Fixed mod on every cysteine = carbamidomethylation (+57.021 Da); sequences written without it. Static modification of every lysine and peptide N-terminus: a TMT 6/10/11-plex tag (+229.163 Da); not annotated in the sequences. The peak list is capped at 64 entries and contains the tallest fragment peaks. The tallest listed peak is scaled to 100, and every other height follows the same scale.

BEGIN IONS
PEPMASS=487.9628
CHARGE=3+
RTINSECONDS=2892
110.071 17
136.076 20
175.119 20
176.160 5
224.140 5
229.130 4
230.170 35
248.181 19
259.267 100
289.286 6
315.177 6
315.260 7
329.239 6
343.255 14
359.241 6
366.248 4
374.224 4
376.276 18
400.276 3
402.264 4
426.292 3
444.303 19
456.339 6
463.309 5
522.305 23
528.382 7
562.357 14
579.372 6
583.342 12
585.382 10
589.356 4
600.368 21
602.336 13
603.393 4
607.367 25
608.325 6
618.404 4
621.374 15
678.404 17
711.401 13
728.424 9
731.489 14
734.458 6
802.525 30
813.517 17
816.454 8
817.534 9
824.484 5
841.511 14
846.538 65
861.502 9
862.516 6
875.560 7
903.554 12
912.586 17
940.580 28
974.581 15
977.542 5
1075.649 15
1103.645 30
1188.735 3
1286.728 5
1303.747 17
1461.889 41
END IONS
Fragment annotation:
y1: 175.119
y3: 359.241
y4: 522.305
y5: 621.374
y6: 734.458
y7: 862.516
y8: 977.542
b1: 329.239
b3: 600.368
b4: 728.424
b5: 841.511
b6: 940.580
b7: 1103.645
y2-NH3: 229.130
b3-NH3: 583.342
b4-NH3: 711.401
b5-NH3: 824.484
a5: 813.517
a6: 912.586
a7: 1075.649
Imm-Y: 136.076
cleaved tag: 230.170
Potential peptides:
1. VRDQLVYLAR (prob. 0.99)
Formula: C63[13C]4H113N18[15N]O17; Theoretical neutral mass: 1460.8666 Da; Bond coverage: 8 of 9; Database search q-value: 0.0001; From protein: Uncharacterized ABC transporter ATP-binding protein YhaQ (yhaQ, C0SPB4); Order not shown by the fragments: L8-A9

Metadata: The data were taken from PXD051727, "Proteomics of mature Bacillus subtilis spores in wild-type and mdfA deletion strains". The sample was prepared from Bacillus subtilis PY79. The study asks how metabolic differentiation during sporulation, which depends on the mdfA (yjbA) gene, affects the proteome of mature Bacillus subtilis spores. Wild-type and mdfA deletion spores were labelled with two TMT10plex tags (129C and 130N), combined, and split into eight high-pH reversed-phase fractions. Sample conditions: strain: PY79; material: mature spores; extract: high pH reversed-phase peptide fraction; fraction: 5. Protease: trypsin. Acquisition instrument: Orbitrap Fusion.